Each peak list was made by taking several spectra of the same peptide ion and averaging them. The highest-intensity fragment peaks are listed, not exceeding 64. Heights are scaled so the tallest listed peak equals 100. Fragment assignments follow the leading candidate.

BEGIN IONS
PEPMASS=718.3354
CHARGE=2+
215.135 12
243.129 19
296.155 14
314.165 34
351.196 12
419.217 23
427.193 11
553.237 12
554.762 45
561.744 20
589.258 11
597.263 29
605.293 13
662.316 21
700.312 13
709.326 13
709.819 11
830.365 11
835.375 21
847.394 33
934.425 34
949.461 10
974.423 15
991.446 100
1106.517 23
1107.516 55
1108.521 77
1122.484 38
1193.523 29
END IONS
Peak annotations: 215.135 a2, 243.129 b2, 296.155 b3-H2O, 314.165 b3, 419.217 y4, 427.193 b4-H2O, 553.237 y11-NH3^2, 561.744 y11^2, 589.258 b6, 597.263 y12^2, 605.293 y5, 662.316 y6, 709.326 prec-H2O^2, 709.819 prec-NH3^2, 830.365 y8-NH3, 847.394 y8, 934.425 y9, 974.423 y10-NH3, 991.446 y10, 1122.484 y11, 1193.523 y12
Rank 1: ELAMGSQGGWGQSK 99%
Modified residues: none
Elemental formula: C60H94N18O21S
Calculated mass: 1434.6562 Da
Share of listed intensity explained: 66%
Order taken from the database: E1-L2, Q7-G8, G11-K14

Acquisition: The sample is from Zea mays. Fragmented by CID.